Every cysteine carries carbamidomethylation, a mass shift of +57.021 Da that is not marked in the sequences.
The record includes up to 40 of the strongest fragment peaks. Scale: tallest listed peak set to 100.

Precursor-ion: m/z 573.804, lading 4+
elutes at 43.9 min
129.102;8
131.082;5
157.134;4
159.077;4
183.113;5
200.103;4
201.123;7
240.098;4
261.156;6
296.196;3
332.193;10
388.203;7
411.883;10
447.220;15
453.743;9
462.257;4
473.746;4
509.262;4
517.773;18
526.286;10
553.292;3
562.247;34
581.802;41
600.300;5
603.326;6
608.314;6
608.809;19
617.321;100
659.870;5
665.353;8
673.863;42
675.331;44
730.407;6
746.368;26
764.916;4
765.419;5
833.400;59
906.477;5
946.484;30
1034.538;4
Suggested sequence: KLVHNNEAQQAIISALDDANK
Posterior probability: 99%
Modifications: none | Formula: C97H162N30O34 | Calculated mass: 2291.1870 Da | Protein match: Outer dynein arm-docking complex subunit 4 (ODAD4, Q96NG3) | Organism: Homo sapiens | Measured neutral mass: 2291.187 Da | Residues the ladder does not order: K1-A8, N20-K21
Annotated peaks:
| m/z | ion |
|---|---|
| 129.102 | y1-H2O |
| 131.082 | y2²⁺ |
| 159.077 | internal SA |
| 183.113 | internal IS-H2O |
| 200.103 | internal AQ |
| 201.123 | internal IS |
| 261.156 | y2 |
| 332.193 | y3 |
| 388.203 | b10³⁺ |
| 411.883 | b11³⁺ |
| 447.220 | y4 |
| 453.743 | b8²⁺ |
| 473.746 | y9²⁺ |
| 509.262 | b9-NH3²⁺ |
| 517.773 | b9²⁺ |
| 562.247 | y5 |
| 581.802 | b10²⁺ |
| 608.314 | b11-H2O²⁺ |
| 608.809 | b11-NH3²⁺ |
| 617.321 | b11²⁺ |
| 665.353 | b12-NH3²⁺ |
| 673.863 | b12²⁺ |
| 675.331 | y6 |
| 730.407 | b13²⁺ |
| 746.368 | y7 |
| 764.916 | b14-H2O²⁺ |
| 765.419 | b14-H2O²⁺ M+1 |
| 833.400 | y8 |
| 906.477 | b8 |
| 946.484 | y9 |
| 1034.538 | b9 |

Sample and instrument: Organism(s): Homo sapiens. Fragmentation used: HCD.